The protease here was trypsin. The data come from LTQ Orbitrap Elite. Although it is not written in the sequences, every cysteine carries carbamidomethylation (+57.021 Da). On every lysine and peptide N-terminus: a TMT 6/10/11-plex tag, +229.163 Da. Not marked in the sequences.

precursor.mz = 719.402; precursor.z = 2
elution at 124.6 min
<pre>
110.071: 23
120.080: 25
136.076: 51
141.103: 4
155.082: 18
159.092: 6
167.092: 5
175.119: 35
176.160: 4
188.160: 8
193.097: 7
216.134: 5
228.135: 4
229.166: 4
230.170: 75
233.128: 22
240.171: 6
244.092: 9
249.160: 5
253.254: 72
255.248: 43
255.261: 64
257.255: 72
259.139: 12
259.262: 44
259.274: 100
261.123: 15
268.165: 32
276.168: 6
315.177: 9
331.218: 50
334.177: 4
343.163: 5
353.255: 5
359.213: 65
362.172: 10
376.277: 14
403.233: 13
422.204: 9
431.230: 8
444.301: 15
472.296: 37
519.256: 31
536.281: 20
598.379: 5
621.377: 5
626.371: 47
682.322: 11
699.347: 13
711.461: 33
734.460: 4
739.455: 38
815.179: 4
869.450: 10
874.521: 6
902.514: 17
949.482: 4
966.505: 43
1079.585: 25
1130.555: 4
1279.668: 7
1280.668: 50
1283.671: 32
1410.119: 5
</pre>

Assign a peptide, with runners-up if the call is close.
* ELPGLYPYTR - 99%

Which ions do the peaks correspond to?
y1+ (175.119), y2+ (276.168), y4+ (536.281), y5+ (699.347), y7+ (869.450), y8+ (966.505), y9+ (1079.585), b1+ (359.213), b2+ (472.296), b4+ (626.371), b5+ (739.455), b6+ (902.514), y2-NH3+ (259.139), y3-NH3+ (422.204), y4-NH3+ (519.256), y5-NH3+ (682.322), y8-NH3+ (949.482), a1+ (331.218), a2+ (444.301), a4+ (598.379), a5+ (711.461), a6+ (874.521), int LPG (268.165), int GLY (334.177), int PYT (362.172), int PGLY (431.230), imm Y (136.076), whole tag (230.170)

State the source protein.
methylmalonyl-CoA mutase (MGAL_10B076692, A0A8B6HIH7), residues 79 to 88.

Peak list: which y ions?
y1, y2, y4, y5, y7, y8 and y9.

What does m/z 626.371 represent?
You are looking at b4+ at m/z 626.371, which corresponds to the first 4 residues (ELPG), charge 1+.

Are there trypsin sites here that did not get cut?
Count: 0.